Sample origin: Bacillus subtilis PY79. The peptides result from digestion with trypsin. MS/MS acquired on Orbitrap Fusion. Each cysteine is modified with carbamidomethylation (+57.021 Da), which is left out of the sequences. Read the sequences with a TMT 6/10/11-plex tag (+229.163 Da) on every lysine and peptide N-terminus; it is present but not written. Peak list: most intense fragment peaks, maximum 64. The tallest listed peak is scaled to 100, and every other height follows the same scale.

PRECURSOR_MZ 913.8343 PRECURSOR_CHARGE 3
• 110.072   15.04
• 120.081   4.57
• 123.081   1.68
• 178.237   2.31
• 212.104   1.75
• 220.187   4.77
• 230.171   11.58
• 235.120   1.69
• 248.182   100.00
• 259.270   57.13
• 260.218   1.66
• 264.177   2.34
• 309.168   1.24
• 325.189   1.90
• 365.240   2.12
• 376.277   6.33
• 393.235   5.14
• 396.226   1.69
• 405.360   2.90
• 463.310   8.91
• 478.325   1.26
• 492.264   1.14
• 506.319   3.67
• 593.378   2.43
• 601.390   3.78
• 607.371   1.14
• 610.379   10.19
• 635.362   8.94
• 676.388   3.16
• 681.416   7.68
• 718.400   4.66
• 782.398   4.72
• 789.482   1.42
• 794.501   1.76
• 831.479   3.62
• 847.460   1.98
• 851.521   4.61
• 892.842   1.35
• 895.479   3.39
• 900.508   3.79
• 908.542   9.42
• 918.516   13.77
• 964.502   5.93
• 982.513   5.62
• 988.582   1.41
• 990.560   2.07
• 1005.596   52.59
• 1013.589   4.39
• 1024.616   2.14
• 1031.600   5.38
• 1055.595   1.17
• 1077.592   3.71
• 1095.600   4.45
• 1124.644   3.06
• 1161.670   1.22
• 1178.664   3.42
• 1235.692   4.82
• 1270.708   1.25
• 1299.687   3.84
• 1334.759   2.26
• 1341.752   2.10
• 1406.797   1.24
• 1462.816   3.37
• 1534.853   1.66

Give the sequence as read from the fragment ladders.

Precursor neutral mass is 2738.481 Da (m/z 913.8343, charge state 3+).

y series, reading in from the C-terminus, initial value water plus a proton (19.018):
y1 376.277: +357.259 = K(+229.16)
y2 463.310: +87.033 = S
y3 610.379: +147.069 = F
y4 681.416: +71.037 = A
y5 794.501: +113.085 = L/I
y6 851.521: +57.020 = G
y7 908.542: +57.021 = G
y8 1005.596: +97.054 = P
y? 1270.708: +265.112 = a gap, perhaps H + Q
y? 1341.752: +71.044 = A
Intact peptide (MH+) less the final y ion: 1397.74 = residues left unassigned

b series (read from the N-terminus; start 1.007, a proton):
b1 393.235: +392.228 = Y with the terminal +229.16
b2 506.319: +113.084 = L/I
b3 635.362: +129.043 = E
b4 782.398: +147.036 = M(+15.99)
b5 895.479: +113.081 = L/I
b6 982.513: +87.034 = S
b7 1095.600: +113.087 = L/I
b9 1299.687: +204.087 = a gap, perhaps F + G

Across the two ladders, b 1299.687 to the complement of y 1341.752: 99.06 = V

Putting the steps together: YLEM[Oxidation]LSL{204.087}VA{265.112}PGGLAFSK. This is not a full sequence. Each L may be isoleucine.

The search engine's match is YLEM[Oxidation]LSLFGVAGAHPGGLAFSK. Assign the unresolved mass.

204.087 Da is FG, whose residues add up to 204.090.
265.112 Da is GAH, whose residues add up to 265.117.
The peptide's calculated mass is 2738.487 Da.

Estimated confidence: almost certain, 99%
Annotation:
  110.072 imm. H
  120.081 imm. F
  212.104 int. PGG
  230.171 intact tag
  235.120 int. HP
  325.189 int. PGGL
  365.240 a1
  376.277 y1
  393.235 b1
  396.226 int. PGGLA
  463.310 y2
  478.325 a2
  506.319 b2
  607.371 a3
  610.379 y3
  635.362 b3
  681.416 y4
  718.400 b4-CH4SO
  782.398 b4
  794.501 y5
  831.479 b5-CH4SO
  851.521 y6
  895.479 b5
  908.542 y7
  918.516 b6-CH4SO
  964.502 b6-H2O
  982.513 b6
  1005.596 y8
  1031.600 b7-CH4SO
  1077.592 b7-H2O
  1095.600 b7
  1124.644 y9-H2O
  1178.664 b8-CH4SO
  1235.692 b9-CH4SO
  1270.708 y11
  1299.687 b9
  1334.759 b10-CH4SO
  1341.752 y12
  1462.816 b12-CH4SO